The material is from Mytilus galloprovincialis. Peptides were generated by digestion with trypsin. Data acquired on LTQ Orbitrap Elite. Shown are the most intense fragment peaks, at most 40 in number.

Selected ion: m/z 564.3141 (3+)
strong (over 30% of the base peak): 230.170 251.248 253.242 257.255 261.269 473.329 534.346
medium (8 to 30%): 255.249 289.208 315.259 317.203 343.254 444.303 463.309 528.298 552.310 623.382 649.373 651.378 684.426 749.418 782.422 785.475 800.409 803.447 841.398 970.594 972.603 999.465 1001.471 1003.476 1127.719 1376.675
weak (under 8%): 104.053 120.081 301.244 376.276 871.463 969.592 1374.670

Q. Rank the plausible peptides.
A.
#1 (tmt)-SPNFGRPGN(deam)ASK(tmt), confident, 99%

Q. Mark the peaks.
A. immonium F at 120.081, whole tag at 230.170, a1 at 289.208, b1 at 317.203, y1 at 376.276, y2 at 463.309, b3 at 528.298, y3 at 534.346, y4 at 649.373, y6 at 803.447, b6-NH3 at 871.463